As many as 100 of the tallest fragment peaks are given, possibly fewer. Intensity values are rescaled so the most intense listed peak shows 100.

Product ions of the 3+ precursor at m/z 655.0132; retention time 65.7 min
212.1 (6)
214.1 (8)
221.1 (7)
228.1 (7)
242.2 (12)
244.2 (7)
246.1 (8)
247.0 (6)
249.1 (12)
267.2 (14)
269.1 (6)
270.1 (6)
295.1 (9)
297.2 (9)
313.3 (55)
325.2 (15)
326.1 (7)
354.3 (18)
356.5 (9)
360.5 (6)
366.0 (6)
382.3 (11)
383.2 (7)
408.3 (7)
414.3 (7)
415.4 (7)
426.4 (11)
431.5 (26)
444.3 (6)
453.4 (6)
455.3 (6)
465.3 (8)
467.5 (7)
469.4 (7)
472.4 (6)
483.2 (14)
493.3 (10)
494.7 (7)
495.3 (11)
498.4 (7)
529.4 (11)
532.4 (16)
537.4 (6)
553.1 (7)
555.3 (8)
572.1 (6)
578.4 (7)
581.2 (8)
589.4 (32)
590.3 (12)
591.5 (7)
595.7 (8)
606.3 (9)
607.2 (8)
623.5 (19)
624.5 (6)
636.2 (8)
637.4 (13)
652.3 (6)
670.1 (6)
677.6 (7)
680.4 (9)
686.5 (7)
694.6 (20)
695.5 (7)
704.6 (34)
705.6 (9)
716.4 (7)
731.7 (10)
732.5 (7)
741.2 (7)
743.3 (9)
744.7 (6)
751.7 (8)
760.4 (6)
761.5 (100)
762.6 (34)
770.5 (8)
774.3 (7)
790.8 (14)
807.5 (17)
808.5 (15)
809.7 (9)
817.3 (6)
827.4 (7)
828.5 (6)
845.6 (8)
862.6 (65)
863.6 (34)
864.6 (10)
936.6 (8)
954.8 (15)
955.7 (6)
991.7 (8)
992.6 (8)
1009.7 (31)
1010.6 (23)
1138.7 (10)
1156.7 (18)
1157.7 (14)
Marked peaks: 431.5 y_4+; 532.4 y_5+; 589.4 y_6+; 704.6 y_7+; 761.5 y_8+; 862.6 y_9+; 1009.7 y_10+; 1156.7 y_11+; 741.2 y_15++; 313.3 b_3+; 426.4 b_4+; 483.2 b_5+; 637.4 b_7+; 694.6 b_8+; 807.5 b_9+; 954.8 b_10+; 686.5 y_7-H2O+; 845.6 y_9-NH3+; 590.3 y_6+ isotope; 695.5 b_8+ isotope; 705.6 y_7+ isotope; 762.6 y_8+ isotope; 863.6 y_9+ isotope; 955.7 b_10+ isotope; 1010.6 y_10+ isotope; 1157.7 y_11+ isotope
What it could be:
1. AIQIGPGGIFFTGDGTGQVK (confidence 99%)
Mods: none; Error: -1.7 ppm; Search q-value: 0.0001

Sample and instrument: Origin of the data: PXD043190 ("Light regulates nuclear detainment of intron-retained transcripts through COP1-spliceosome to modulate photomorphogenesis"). Organism of origin: Arabidopsis thaliana. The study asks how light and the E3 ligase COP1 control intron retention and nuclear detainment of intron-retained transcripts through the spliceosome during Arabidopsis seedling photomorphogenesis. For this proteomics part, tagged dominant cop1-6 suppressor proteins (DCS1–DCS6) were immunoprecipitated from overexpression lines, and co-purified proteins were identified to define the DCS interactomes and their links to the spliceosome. Experimental condition: genotype: DCS4 overexpression (Flag tag); treatment: immunoprecipitation bait DCS4 (Flag tag). The digest was prepared with trypsin. How were the spectra acquired? On Orbitrap Fusion, using HCD. Expect fragment mass errors of up to 0.5 m/z.